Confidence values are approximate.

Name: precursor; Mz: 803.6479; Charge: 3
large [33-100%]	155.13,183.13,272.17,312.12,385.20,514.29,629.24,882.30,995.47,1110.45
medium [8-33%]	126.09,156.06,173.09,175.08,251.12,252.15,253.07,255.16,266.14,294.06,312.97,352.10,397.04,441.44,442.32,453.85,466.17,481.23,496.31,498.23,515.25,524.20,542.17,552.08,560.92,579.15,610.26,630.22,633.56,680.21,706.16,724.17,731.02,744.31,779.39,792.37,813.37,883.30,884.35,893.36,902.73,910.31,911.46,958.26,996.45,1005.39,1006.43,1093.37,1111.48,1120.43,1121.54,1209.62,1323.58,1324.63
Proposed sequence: S[+79.9663]LEETLHNVDLS[+79.9663]S[+79.9663]DDELPR
Conf.: good, 95%
PTMs: phosphorylation on S1, phosphorylation on S12 and phosphorylation on S13
Mass error: -0.2 ppm
Intensity explained: 40%
Backbone bonds with an ion: 8 of 18
Source protein: Caveolae-associated protein 2 (Cavin2, Q63918)
Position in protein: 192-210
Protein's organism: Mus musculus
Precursor neutral mass: 2407.922 Da
Assigned peaks: 272.17: y2 | 312.12: b3-H3PO4 | 882.30: b14-H2O(2+) or b14-NH3(2+) | 385.20: y3 | 514.29: y4 | 629.24: y5 | 183.13: b2-H3PO4 | 255.16: y2-NH3 | 253.07: a2 | 175.08: y1 | 560.92: b10-H3PO4(2+) | 792.37: b7-H3PO4 | 453.85: b8-H3PO4(2+) | 630.22: y5 13C | 744.31: y6 | 813.37: y7-H3PO4 | 542.17: b5-H3PO4 | 515.25: y4 13C | 552.08: b9(2+) | 610.26: b10(2+)

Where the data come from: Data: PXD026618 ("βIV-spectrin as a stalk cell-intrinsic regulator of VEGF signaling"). The sample originates from Mus musculus. Recorded for this sample: material: endothelial cells; extract: phosphopeptide enrichment, TiO2. Measurements were performed with Orbitrap Fusion Lumos as the instrument. The fragment scans are low resolution (about ±0.5 m/z).